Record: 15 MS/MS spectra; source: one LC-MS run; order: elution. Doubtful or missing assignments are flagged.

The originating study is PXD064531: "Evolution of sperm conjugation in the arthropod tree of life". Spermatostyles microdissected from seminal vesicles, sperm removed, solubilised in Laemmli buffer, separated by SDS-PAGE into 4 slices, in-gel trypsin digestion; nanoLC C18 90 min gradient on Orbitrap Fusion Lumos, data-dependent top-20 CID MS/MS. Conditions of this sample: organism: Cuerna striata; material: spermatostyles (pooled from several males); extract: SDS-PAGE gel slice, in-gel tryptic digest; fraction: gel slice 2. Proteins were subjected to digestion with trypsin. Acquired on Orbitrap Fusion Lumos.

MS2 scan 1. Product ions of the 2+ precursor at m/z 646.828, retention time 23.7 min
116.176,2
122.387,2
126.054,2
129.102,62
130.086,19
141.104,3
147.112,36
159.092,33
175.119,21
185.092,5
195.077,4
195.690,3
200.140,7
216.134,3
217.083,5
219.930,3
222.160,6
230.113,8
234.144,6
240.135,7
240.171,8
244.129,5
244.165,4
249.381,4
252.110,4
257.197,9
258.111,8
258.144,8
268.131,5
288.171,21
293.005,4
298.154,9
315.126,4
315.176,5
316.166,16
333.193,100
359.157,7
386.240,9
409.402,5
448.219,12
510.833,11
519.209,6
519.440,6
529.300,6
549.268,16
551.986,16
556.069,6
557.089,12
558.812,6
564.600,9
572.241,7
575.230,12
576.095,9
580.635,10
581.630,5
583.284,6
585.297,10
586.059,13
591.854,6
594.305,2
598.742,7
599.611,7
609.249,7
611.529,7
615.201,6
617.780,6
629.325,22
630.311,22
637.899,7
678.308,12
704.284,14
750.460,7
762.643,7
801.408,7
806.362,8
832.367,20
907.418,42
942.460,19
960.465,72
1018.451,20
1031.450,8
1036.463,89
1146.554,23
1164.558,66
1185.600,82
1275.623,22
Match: KKETQETDWK (75%)
Fragment ions: 129.102 y1-18, 130.086 y1-17, 147.112 y1, 159.092 imm(W), 217.083 int(TD), 230.113 int(TQ), 240.135 int(KE-18), 240.171 b2-17, 257.197 b2, 258.111 int(QE), 258.144 int(KE), 316.166 y2-17, 333.193 y2, 359.157 int(ETQ), 386.240 b3, 448.219 y3, 549.268 y4, 678.308 y5, 806.362 y6, 907.418 y7, 942.460 b8-18, 960.465 b8, 1018.451 y8-18, 1036.463 y8, 1146.554 b9, 1164.558 y9

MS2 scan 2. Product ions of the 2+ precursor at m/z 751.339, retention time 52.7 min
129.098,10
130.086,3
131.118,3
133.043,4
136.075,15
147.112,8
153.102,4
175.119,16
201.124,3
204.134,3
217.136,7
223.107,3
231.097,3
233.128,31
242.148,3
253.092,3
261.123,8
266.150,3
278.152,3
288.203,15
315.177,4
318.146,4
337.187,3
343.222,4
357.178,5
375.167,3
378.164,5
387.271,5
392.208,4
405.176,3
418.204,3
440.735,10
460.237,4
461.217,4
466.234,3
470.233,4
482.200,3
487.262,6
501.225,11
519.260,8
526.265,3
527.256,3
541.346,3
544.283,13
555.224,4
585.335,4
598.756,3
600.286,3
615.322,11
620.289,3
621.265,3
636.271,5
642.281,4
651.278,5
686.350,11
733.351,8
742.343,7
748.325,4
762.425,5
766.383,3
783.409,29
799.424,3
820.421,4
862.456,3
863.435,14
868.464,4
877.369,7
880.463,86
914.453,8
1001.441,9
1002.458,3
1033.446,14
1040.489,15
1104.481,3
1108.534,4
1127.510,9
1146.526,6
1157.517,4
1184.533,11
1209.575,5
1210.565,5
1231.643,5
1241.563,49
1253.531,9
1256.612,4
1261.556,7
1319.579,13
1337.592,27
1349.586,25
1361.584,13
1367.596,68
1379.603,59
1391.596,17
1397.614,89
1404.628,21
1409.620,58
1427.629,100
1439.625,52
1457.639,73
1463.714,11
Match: PYGGSC(cam)PPAAGPSQR (90%)
Fragment ions: 133.043 imm(C(cam)), 136.075 imm(Y), 175.119 y1, 233.128 a2, 261.123 b2, 266.150 int(PPA), 318.146 b3, 337.187 int(PPAA), 375.167 b4, 392.208 y8^2, 440.735 y9^2, 470.233 y4-17, 487.262 y4, 526.265 y5-18, 527.256 y5-17, 544.283 y5, 615.322 y6, 686.350 y7, 742.343 prec-18^2, 766.383 y8-17, 783.409 y8, 862.456 y9-18, 863.435 y9-17, 880.463 y9, 1040.489 y10, 1127.510 y11, 1184.533 y12, 1241.563 y13, 1404.628 y14

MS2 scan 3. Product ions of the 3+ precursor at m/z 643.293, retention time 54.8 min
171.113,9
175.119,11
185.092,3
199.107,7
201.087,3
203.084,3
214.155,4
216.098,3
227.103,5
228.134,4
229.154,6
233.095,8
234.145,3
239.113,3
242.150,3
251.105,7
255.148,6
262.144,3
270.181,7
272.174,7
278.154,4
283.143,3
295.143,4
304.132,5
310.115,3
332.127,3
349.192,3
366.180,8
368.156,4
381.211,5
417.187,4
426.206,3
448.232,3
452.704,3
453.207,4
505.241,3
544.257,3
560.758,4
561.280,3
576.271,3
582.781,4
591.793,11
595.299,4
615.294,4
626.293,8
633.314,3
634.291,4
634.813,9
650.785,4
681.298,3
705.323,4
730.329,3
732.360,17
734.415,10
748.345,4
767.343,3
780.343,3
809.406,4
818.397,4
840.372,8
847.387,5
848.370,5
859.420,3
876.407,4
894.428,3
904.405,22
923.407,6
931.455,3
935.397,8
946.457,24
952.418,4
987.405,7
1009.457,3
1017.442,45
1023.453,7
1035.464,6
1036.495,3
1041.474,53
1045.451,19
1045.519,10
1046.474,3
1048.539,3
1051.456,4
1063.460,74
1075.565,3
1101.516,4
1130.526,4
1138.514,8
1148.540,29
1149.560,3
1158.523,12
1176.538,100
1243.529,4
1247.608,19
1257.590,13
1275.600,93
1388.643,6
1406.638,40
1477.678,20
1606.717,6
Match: TEHTQNHSQIVMAEAMT (99%)
Fragment ions: 201.087 int(AE), 203.084 int(MA), 214.155 int(QI-28), 216.098 int(SQ), 233.095 y2-18, 239.113 int(HT), 242.150 int(QI), 251.105 y2, 304.132 y3-18, 332.127 int(MAE), 368.156 b3, 730.329 y13^2, 840.372 y15-18^2, 848.370 b7, 935.397 b8, 1045.451 b9-18, 1063.460 b9, 1148.540 a10, 1158.523 b10-18, 1176.538 b10, 1247.608 a11, 1257.590 b11-18, 1275.600 b11, 1388.643 b12-18, 1406.638 b12, 1477.678 b13, 1606.717 b14

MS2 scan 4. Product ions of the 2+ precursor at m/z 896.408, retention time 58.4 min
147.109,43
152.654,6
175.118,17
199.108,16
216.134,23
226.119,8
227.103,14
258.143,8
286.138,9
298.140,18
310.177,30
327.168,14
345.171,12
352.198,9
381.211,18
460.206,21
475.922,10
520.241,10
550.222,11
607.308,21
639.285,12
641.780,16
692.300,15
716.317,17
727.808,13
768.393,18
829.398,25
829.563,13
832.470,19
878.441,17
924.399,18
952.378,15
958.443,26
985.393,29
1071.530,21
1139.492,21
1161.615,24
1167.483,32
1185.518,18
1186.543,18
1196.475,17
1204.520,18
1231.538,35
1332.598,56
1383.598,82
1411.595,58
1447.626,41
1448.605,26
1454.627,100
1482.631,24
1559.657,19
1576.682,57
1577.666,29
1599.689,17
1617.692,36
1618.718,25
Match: SKEDTC(cam)IELSPEAYK with a sodium ion in place of a proton (+21.982 Da); the site is not settled (90%)
Fragment ions: 199.108 b2-17, 216.134 b2, 227.103 int(PE), 258.143 int(KE), 298.140 int(PEA), 310.177 y2, 327.168 b3-18, 345.171 b3, 381.211 y3, 460.206 b4, 607.308 y5, 641.780 b11^2, 958.443 y8, 985.393 b8, 1071.530 y9, 1167.483 b10-18, 1185.518 b10, 1332.598 y11, 1383.598 a12, 1411.595 b12, 1447.626 y12, 1482.631 b13, 1559.657 y13-17, 1576.682 y13

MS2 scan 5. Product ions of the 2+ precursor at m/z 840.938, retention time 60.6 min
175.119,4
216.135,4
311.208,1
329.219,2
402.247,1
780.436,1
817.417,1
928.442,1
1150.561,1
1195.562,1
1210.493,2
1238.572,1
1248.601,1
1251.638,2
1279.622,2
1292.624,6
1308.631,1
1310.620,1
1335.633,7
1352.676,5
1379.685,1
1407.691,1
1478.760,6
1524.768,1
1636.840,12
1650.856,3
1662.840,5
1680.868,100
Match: SKIPFNVTPGSEQVR, carrying a sodium ion in place of a proton (+21.982 Da) at an undetermined site (40%)
Fragment ions: 175.119 y1, 216.135 b2, 311.208 b3-18, 329.219 b3, 402.247 y3, 1238.572 y11-17, 1251.638 a12, 1279.622 b12, 1335.633 y12-17, 1407.691 b13, 1680.868 prec

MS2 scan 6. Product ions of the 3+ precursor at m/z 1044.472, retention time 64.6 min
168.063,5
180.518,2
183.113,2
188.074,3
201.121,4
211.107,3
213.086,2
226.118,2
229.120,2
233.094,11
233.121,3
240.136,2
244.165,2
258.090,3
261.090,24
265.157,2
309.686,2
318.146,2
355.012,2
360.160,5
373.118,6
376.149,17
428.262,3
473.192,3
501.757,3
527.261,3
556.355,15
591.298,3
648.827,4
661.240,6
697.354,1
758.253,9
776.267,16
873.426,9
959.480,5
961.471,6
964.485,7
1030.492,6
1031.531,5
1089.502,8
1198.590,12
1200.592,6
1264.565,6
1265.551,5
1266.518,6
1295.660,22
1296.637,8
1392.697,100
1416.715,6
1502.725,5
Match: MEVNPYDLPC(cam)DC(cam)KDPPPAAGC(cam)ADVGRPK as its M+2 isotope (90%)
Fragment ions: 201.121 int(EV-28), 211.107 int(EV-18), 213.086 int(DP), 229.120 int(EV), 233.094 a2, 244.165 y2, 258.090 int(PC(cam)), 261.090 b2, 360.160 b3, 373.118 int(PC(cam)D), 376.149 int(PYD), 556.355 y5, 591.298 y12-17^2, 661.240 int(PC(cam)DC(cam)K), 776.267 int(PC(cam)DC(cam)KD), 959.480 y9, 1030.492 y10, 1198.590 y12, 1295.660 y13, 1392.697 y14

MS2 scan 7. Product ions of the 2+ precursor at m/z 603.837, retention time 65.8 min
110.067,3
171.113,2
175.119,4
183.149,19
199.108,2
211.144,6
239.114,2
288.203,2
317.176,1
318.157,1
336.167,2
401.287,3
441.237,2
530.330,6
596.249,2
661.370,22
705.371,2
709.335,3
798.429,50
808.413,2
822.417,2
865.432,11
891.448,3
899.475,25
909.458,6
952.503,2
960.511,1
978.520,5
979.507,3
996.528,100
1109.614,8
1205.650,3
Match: PLPTHMELLR (99%)
Fragment ions: 171.113 int(PT-28), 175.119 y1, 183.149 a2, 199.108 int(PT), 211.144 b2, 239.114 int(TH), 288.203 y2, 318.157 int(PTH-18), 336.167 int(PTH), 401.287 y3, 441.237 y7-18^2, 530.330 y4, 596.249 int(PTHME), 661.370 y5, 709.335 int(PTHMEL), 798.429 y6, 899.475 y7, 978.520 y8-18, 979.507 y8-17, 996.528 y8, 1109.614 y9

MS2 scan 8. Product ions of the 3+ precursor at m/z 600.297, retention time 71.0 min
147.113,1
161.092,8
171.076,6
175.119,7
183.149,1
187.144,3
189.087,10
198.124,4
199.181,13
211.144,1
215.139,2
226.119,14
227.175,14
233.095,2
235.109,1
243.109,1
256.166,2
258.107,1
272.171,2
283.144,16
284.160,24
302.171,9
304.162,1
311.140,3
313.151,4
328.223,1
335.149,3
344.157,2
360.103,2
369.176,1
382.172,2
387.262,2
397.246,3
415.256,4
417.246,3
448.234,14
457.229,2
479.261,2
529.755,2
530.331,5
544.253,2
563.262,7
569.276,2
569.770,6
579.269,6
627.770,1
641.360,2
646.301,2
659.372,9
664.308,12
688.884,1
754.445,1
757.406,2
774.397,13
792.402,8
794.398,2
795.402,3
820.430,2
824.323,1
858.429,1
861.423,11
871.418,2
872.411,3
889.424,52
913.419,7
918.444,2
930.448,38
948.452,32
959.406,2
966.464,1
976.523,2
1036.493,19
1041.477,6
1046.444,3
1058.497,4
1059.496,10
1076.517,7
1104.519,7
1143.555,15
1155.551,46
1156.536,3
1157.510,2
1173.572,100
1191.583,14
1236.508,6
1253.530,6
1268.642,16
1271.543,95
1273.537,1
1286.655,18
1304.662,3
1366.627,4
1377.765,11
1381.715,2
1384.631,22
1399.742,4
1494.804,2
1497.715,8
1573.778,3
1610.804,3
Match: STLLLPQSS(ph)KTDLC(cam)R (95%)
Fragment ions: 161.092 a2, 171.076 b2-18, 175.119 y1, 183.149 int(LP-28), 187.144 int(TL-28), 189.087 b2, 198.124 int(PQ-28), 199.181 int(LL-28), 211.144 int(LP), 215.139 int(TL), 226.119 int(PQ), 227.175 int(LL), 284.160 b3-18, 302.171 b3, 313.151 int(PQS), 328.223 int(TLL), 335.149 y2, 387.262 a4, 397.246 b4-18, 415.256 b4, 448.234 y3, 563.262 y4, 646.301 y5-18, 664.308 y5, 774.397 y6-18, 792.402 y6, 861.423 y7-98, 948.452 y8-98, 959.406 y7, 1046.444 y8, 1076.517 y9-98, 1173.572 y10-98, 1253.530 y10-18, 1271.543 y10, 1286.655 y11-98, 1366.627 y11-18, 1384.631 y11, 1399.742 y12-98, 1497.715 y12, 1610.804 y13

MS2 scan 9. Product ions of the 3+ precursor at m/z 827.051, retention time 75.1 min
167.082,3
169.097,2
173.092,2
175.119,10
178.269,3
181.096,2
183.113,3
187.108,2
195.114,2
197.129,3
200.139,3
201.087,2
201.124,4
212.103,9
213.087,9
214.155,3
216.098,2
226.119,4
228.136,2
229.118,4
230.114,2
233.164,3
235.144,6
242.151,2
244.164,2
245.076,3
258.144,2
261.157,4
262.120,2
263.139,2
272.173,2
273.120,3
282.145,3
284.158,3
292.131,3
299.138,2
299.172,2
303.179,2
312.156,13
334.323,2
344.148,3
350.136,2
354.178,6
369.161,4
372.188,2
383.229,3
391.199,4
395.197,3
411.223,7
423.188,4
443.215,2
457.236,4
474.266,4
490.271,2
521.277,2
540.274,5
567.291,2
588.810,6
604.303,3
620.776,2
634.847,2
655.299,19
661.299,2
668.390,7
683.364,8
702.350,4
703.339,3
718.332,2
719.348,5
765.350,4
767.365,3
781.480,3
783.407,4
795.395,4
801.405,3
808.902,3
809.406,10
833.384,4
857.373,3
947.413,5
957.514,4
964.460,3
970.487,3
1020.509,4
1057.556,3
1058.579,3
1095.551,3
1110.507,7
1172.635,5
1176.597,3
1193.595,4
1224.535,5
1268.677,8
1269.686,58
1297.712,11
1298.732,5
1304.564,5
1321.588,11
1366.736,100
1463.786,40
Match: VYQPDVVEN(deam)IPNYNNDNTQNK (90%)
Fragment ions: 195.114 y3^2, 235.144 a2, 261.157 y2, 263.139 b2, 372.188 y3-17, 391.199 b3, 490.271 y4, 604.303 y5, 661.299 y11^2, 702.350 b6, 719.348 y6, 783.407 b7-18, 801.405 b7, 833.384 y7, 947.413 y8, 1110.507 y9, 1224.535 y10, 1304.564 y11-17, 1321.588 y11

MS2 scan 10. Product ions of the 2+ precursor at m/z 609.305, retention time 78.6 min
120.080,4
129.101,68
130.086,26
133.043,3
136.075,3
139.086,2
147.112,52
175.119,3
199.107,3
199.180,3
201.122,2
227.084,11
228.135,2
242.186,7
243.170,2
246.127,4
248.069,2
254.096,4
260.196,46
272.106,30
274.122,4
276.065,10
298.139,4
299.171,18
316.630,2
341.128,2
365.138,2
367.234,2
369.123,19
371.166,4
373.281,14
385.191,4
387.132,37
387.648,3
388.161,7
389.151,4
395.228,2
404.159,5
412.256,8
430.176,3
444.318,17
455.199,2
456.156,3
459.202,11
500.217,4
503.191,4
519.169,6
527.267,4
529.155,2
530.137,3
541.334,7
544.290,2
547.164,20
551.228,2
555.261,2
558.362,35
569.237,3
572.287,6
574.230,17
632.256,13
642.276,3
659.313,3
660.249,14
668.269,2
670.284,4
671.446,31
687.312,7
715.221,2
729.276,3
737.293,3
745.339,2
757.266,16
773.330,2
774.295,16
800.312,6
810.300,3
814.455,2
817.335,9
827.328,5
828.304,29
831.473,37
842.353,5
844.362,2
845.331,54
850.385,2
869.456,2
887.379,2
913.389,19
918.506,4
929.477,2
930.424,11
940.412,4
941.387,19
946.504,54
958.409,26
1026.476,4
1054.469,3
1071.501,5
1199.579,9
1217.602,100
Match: C(pyrocam)KDC(cam)LNALLK (75%)
Fragment ions: 129.101 y1-18, 130.086 y1-17, 133.043 imm(C(cam)), 147.112 y1, 228.135 int(LN), 242.186 y2-18, 243.170 y2-17, 246.127 int(C(cam)L-28), 248.069 int(DC(cam)-28), 254.096 b2-18, 260.196 y2, 272.106 b2, 274.122 int(C(cam)L), 276.065 int(DC(cam)), 299.171 int(LNA), 369.123 b3-18, 373.281 y3, 387.132 b3, 387.648 b6^2, 389.151 int(DC(cam)L), 404.159 int(KDC(cam)), 412.256 int(LNAL), 444.318 y4, 459.202 int(C(cam)LNA), 503.191 int(DC(cam)LN), 519.169 a4, 529.155 b4-18, 530.137 b4-17, 541.334 y5-17, 547.164 b4, 558.362 y5, 632.256 a5, 660.249 b5, 671.446 y6, 757.266 b6-17, 774.295 b6, 814.455 y7-17, 817.335 a7, 827.328 b7-18, 828.304 b7-17, 831.473 y7, 845.331 b7, 929.477 y8-17, 930.424 a8, 940.412 b8-18, 941.387 b8-17, 946.504 y8, 958.409 b8, 1054.469 b9-17, 1071.501 b9, 1217.602 prec

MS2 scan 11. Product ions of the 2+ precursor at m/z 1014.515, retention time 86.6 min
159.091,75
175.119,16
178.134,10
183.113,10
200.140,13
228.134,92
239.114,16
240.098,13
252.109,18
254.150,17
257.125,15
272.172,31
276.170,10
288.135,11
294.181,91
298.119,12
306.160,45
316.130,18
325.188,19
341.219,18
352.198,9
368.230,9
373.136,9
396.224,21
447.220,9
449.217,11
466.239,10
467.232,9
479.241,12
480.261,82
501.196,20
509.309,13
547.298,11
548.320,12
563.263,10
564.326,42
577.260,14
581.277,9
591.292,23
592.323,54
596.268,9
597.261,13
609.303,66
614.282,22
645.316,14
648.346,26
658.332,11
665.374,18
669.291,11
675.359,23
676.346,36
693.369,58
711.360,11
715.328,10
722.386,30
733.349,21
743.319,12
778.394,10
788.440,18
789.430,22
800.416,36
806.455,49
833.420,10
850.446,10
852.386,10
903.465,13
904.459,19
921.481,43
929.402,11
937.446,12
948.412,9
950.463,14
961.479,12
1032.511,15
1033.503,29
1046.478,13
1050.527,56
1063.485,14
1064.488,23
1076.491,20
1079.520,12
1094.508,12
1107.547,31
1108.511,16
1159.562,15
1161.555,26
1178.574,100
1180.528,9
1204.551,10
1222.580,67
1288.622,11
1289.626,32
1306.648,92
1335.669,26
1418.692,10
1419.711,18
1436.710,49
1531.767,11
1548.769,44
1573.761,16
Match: INLNHTLN(deam)EQQIEWFK (99%)
Fragment ions: 159.091 imm(W), 200.140 a2, 228.134 b2, 239.114 int(HT), 252.109 int(NH), 257.125 int(QQ), 276.170 y2-18, 288.135 int(EW-28), 294.181 y2, 298.119 int(EW-18), 316.130 int(EW), 341.219 b3, 352.198 int(HTL), 373.136 int(N(deam)EQ), 466.239 int(LNHT), 480.261 y3, 501.196 int(N(deam)EQQ), 564.326 a5, 581.277 b10-17^2, 591.292 y4-18, 592.323 b5, 609.303 y4, 645.316 b11-17^2, 665.374 a6, 675.359 b6-18, 676.346 b6-17, 693.369 b6, 722.386 y5, 788.440 b7-18, 789.430 b7-17, 806.455 b7, 833.420 y6-17, 850.446 y6, 903.465 b8-18, 904.459 b8-17, 921.481 b8, 961.479 y7-17, 1032.511 b9-18, 1033.503 b9-17, 1050.527 b9, 1107.547 y8, 1161.555 b10-17, 1178.574 b10, 1204.551 y9-18, 1222.580 y9, 1288.622 b11-18, 1289.626 b11-17, 1306.648 b11, 1335.669 y10, 1418.692 y11-18, 1419.711 b12, 1436.710 y11, 1548.769 b13, 1573.761 y12

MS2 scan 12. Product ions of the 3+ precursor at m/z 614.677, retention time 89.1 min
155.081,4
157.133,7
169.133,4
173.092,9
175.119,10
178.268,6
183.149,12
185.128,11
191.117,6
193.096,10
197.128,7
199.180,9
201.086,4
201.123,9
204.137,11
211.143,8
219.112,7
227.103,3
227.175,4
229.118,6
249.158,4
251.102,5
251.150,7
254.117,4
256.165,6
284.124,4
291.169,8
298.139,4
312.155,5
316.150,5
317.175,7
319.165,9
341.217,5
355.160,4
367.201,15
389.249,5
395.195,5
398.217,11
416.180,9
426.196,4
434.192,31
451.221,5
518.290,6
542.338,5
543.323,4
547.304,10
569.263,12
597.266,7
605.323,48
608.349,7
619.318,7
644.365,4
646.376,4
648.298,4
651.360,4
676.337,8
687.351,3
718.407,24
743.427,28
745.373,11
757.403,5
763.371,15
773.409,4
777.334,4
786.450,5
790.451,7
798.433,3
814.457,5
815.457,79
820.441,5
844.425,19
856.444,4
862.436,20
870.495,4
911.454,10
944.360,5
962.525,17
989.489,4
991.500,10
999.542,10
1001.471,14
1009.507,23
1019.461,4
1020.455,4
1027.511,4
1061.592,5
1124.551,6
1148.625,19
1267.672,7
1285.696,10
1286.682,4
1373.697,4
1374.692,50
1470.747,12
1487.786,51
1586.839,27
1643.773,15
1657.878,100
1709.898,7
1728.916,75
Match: LAAVIHIISEETSLAPR + a sodium ion in place of a proton (+21.982 Da) (site open) (90%)
Fragment ions: 157.133 a2, 175.119 y1, 185.128 b2, 256.165 b3, 543.323 y5, 619.318 y11^2, 644.365 y6, 773.409 y7, 820.441 y15-18^2, 856.444 y16-17^2, 1124.551 y10, 1374.692 y12, 1470.747 y13-17, 1487.786 y13, 1586.839 y14, 1657.878 y15, 1728.916 y16

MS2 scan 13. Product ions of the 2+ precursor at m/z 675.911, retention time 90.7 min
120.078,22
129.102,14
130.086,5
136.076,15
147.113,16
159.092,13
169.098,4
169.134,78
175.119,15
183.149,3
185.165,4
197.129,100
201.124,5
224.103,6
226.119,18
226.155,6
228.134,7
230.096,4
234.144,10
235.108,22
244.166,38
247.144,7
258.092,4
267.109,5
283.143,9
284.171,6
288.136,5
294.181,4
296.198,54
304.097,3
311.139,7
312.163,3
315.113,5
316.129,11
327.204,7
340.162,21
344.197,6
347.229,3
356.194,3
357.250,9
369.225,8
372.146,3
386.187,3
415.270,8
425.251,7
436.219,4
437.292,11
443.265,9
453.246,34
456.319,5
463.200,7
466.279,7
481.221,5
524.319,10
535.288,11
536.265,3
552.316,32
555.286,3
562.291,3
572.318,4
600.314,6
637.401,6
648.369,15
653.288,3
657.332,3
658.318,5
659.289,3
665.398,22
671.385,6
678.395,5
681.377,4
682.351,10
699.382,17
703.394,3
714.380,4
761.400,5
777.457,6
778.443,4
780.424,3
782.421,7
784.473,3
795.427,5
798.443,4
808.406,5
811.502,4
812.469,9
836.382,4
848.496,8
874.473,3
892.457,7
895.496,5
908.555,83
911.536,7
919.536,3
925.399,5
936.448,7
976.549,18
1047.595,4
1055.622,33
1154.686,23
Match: PVVFPQNLVLPK (99%)
Fragment ions: 129.102 y1-18, 130.086 y1-17, 147.113 y1, 169.134 a2, 197.129 b2, 226.119 int(PQ), 226.155 y2-18, 228.134 int(NL), 244.166 y2, 247.144 int(VF), 296.198 b3, 327.204 int(NLV), 340.162 int(PQN), 344.197 int(VFP), 356.194 int(QNL), 357.250 y3, 415.270 a4, 425.251 b4-18, 443.265 b4, 453.246 int(PQNL), 456.319 y4, 552.316 int(PQNLV), 665.398 int(PQNLVL), 782.421 b7, 811.502 y7, 895.496 b8, 908.555 y8, 1055.622 y9, 1154.686 y10

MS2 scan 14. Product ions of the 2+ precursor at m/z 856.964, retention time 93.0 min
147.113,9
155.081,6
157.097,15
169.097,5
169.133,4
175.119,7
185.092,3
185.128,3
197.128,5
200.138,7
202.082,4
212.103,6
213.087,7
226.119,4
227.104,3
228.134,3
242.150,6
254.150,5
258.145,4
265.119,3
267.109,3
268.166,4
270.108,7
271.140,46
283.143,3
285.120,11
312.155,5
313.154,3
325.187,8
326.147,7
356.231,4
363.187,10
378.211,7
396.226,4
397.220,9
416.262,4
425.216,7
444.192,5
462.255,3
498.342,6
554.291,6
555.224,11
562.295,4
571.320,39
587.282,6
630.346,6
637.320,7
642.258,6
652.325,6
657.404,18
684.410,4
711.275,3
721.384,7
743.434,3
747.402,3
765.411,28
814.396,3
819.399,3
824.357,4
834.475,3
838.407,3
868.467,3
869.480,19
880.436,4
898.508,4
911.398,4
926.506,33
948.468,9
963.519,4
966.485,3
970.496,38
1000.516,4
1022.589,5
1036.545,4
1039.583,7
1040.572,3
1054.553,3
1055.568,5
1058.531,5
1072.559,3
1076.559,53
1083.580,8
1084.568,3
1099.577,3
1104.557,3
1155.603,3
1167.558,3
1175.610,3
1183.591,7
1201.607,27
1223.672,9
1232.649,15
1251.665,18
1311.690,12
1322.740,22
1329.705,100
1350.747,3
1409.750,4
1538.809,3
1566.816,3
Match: GVNLPGVPVDLPAVSEK + a sodium ion in place of a proton (+21.982 Da) (site open) (90%)
Fragment ions: 147.113 y1, 155.081 int(PG), 157.097 b2, 169.097 int(PA), 169.133 int(VP-28), 197.128 int(VP), 200.138 int(NL-28), 228.134 int(NL), 254.150 int(PGV), 258.145 y2-18, 268.166 int(LPG), 271.140 b3, 325.187 int(NLP), 363.187 y3, 462.255 y4, 587.282 int(PGVPVD(na)), 630.346 y6, 743.434 y7, 880.436 y8, 970.496 b10, 1076.559 y10, 1083.580 b11, 1223.672 a13, 1232.649 y12, 1251.665 b13, 1311.690 y13-18, 1322.740 a14, 1329.705 y13, 1350.747 b14, 1538.809 y15-18, 1566.816 b16

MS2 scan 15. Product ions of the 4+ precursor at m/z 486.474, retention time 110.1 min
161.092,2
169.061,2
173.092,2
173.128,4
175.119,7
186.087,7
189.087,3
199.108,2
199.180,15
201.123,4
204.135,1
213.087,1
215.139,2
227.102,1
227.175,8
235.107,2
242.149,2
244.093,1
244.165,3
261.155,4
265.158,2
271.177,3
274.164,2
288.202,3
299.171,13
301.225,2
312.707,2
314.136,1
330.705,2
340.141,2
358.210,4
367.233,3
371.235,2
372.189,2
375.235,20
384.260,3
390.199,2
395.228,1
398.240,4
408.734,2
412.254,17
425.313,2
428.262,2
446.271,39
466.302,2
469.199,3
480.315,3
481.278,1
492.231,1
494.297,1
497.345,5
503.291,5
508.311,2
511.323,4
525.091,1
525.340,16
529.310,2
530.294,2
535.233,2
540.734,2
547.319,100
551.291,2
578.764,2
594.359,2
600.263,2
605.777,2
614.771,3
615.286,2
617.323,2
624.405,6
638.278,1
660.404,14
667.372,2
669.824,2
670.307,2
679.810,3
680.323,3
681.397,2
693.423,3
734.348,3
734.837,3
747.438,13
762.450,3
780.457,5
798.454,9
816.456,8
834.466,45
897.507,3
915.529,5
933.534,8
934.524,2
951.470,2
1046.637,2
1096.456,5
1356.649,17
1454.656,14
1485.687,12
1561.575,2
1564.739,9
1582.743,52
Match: unassigned